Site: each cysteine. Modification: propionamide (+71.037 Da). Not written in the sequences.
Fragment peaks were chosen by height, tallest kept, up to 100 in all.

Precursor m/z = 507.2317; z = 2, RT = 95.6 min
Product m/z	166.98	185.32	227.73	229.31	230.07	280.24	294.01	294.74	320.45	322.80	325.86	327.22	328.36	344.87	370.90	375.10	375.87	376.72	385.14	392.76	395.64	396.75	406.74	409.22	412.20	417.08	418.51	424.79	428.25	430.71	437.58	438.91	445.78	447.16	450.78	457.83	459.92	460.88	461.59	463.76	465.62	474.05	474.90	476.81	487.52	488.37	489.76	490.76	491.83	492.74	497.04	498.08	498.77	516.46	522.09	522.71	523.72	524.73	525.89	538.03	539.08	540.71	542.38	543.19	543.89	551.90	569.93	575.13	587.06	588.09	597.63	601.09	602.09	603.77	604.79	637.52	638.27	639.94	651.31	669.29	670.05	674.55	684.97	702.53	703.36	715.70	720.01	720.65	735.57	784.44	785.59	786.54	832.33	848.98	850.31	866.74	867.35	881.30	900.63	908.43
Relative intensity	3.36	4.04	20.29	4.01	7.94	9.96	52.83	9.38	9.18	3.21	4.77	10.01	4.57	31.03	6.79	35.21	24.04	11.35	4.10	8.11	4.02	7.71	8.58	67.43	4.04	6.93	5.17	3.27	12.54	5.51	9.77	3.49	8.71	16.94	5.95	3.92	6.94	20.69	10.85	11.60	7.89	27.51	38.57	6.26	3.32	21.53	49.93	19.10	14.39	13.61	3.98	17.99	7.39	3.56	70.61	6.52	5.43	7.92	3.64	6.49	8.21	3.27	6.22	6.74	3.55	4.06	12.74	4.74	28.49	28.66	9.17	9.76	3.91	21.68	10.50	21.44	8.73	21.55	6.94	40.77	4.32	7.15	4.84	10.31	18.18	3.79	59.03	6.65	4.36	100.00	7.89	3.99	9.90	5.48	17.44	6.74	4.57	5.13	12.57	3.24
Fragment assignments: b2 at 230.07; y2 at 294.01; b3 at 344.87; y6 2+ at 392.76; y3 at 409.22; b4-H2O at 474.05; prec-H2O 2+ at 498.08; y4 at 522.09; b5-H2O at 587.06; b5-NH3 at 588.09; y5 at 669.29; b6 at 720.01; y6 at 784.44; y6 iso1 at 785.59; b7 at 867.35; y7-NH3 at 881.30
Sequences that fit: {"DNDFLDFK": 0.99}
Mods: none | Theoretical neutral mass: 1012.4502 Da | Precursor error: -1.3 ppm | Bonds covered: 6 of 7 | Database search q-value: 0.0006 | Taxon: Desulfovibrio falkowii | Measured neutral mass: 1012.449 Da

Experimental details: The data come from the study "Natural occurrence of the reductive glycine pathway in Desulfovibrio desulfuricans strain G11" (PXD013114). Sampled organism(s): Desulfovibrio falkowii. Sample details: strain: G11 (DSM 7057); material: cells; medium: heterotrophic (acetate/H2/CO2/sulphate); time: late exponential phase. The sample was digested using trypsin. Instrument: LTQ Orbitrap, CID. Expect fragment mass errors of up to 0.5 m/z.